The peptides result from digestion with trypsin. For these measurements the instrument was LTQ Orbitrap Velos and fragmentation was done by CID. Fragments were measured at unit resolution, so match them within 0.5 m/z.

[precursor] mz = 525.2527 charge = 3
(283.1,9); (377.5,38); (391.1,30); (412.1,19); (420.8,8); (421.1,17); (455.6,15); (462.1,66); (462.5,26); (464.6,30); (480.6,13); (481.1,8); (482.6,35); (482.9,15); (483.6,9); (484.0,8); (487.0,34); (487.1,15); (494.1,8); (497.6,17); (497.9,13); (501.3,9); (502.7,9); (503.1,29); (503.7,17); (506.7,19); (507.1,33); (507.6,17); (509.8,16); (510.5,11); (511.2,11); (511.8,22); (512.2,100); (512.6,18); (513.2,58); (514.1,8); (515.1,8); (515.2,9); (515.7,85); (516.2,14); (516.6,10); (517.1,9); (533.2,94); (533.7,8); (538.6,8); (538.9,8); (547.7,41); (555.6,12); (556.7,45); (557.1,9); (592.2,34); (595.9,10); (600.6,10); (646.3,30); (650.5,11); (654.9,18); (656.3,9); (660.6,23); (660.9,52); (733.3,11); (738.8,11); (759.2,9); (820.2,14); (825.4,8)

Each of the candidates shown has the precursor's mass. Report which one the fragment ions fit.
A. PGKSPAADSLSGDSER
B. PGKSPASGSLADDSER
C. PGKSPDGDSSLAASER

Answer: C

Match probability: 0.99
Peak labels:
ion	m/z
y5	533.2
y4	462.1
b12^2+	556.7
b8^2+	377.5
b13^2+	592.2
b10^2+	464.6
y6	646.3
y3	391.1
b9^2+	421.1
y5-NH3	516.2
y7	733.3
y15^2+	738.8
b3	283.1
y5-H2O	515.2